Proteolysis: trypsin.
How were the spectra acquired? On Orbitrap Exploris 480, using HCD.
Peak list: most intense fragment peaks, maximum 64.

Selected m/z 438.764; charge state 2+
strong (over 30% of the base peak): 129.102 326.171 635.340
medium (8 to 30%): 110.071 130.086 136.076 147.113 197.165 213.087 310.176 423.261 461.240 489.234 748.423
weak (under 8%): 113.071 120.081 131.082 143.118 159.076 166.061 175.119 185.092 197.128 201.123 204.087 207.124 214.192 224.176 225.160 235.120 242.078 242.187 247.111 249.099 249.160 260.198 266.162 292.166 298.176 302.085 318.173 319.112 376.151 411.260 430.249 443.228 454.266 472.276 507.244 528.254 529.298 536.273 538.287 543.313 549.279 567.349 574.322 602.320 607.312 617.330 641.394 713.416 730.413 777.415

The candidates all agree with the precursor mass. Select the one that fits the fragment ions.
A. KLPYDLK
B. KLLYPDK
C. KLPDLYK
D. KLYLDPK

KLPDLYK, choice C. A count of matched b and y ions gives 9 for A, 6 for B, 11 for C and 7 for D.

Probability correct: 0.99
Explained peaks:
129.102	y1-H2O
635.340	y5
326.171	internal LPD
147.113	y1
310.176	y2
489.234	internal PDLY
136.076	imm Y
423.261	y3
748.423	y6
130.086	y1-NH3
538.287	y4
318.173	y5 2+
242.187	b2
224.176	b2-H2O
225.160	b2-NH3
617.330	y5-H2O
292.166	y2-H2O
430.249	prec-NH3 2+
214.192	a2
454.266	b4
730.413	b6
567.349	b5